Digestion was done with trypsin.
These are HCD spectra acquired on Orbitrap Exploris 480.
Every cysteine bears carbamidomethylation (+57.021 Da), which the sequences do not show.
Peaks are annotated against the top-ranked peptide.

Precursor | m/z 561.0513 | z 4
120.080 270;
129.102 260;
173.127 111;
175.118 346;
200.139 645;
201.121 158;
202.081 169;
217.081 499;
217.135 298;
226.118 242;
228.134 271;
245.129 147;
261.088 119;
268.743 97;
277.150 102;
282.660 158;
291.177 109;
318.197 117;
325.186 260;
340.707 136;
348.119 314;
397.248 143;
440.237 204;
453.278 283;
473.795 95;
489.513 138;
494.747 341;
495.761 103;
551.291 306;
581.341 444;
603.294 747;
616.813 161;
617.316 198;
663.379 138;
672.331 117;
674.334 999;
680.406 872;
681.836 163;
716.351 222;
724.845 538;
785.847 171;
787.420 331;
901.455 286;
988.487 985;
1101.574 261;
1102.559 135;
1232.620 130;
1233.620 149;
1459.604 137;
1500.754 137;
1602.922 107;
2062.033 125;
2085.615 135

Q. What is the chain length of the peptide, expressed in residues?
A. Residues: 19.

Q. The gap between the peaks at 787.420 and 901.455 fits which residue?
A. Delta = 114.035; match: asparagine (N) (residue mass 114.043).

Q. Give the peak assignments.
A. 173.13 int. LS-CO, 175.12 y1, 200.14 a2, 201.12 int. LS, 202.08 int. SN, 217.08 int. SE, 217.14 int. MI-CO, 226.12 int. PQ, 228.13 b2, 245.13 int. MI, 261.09 int. EM, 282.66 b5-NH3++, 291.18 b5++, 325.19 int. PQV, 340.71 b6++, 348.12 int. SEM, 397.25 b7++, 440.24 y3, 453.28 b4, 494.75 y8++, 551.29 y9++, 581.34 b5, 603.29 y4, 616.81 y10++, 617.32 y10++ 13C, 663.38 b6-NH3, 672.33 y11-H2O++, 674.33 y5, 680.41 b6, 716.35 y12-NH3++, 724.85 y12++, 787.42 y6, 901.46 y7, 988.49 y8, 1101.57 y9, 1232.62 y10, 1233.62 y10 13C

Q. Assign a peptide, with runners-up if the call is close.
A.
1. NIKPQVLSEMISNLAYQHR: 99%

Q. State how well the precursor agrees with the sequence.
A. Calculation gives m/z 561.0507, hence an error of +1.1 ppm.

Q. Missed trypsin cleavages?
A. No missed cleavages.

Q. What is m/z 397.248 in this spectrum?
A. m/z 397.248 is labelled b7++, which refers to the first 7 residues (NIKPQVL), charge 2+.